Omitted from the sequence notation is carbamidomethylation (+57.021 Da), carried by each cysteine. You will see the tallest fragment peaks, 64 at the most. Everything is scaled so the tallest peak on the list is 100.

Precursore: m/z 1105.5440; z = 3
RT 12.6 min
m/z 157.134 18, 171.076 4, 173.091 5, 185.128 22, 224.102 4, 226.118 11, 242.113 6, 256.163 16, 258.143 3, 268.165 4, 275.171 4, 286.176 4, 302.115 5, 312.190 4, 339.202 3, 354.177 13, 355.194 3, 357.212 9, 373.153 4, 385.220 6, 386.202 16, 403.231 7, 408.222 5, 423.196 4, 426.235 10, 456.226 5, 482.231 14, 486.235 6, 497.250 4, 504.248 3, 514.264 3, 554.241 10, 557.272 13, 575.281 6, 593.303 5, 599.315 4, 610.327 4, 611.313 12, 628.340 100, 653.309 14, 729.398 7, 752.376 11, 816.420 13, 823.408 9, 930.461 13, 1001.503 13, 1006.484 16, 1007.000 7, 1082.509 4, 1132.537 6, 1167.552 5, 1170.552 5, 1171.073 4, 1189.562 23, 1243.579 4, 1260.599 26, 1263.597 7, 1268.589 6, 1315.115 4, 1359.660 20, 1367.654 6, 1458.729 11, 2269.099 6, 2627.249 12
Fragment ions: y2 (275.171), y3 (403.231), y5 (628.340), y7 (816.420), y8 (930.461), y9 (1001.503), y10 (1132.537), y11 (1189.562), y12 (1260.599), y13 (1359.660), y14 (1458.729), y19^2 (1006.484), y22 (2269.099), y25^2 (1263.597), y26 (2627.249), b2 (185.128), b3 (256.163), b4 (357.212), b6 (575.281), y2-NH3 (258.143), y3-H2O (385.220), y3-NH3 (386.202), y4-NH3 (514.264), y5-NH3 (611.313), y12-NH3 (1243.579), b4-H2O (339.202), b5-H2O (426.235), b6-H2O (557.272), a2 (157.134), internal AT (173.091), internal PQ (226.118), internal LAT-H2O (268.165), internal LAT (286.176), internal PQQ (354.177), internal GSLP (355.194), internal PSTH (423.196), internal PSTHM (554.241), internal PSTHMV (653.309)
Match: ALATSMLTGEAGSLPSTHMVVAGMANSTPQQQK
Estimated probability: 99%
Elemental formula: C138H232N40O48S3
Calculated monoisotopic mass: 3313.6105 Da
Error: -0.1 ppm
Bonds covered: 19 of 32
Measured neutral mass: 3313.610 Da

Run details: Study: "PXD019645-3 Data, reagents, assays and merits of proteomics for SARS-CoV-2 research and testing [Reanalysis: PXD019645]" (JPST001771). Conditions of this sample: material: cells. Proteolysis: trypsin. Spectra from Orbitrap Fusion Lumos.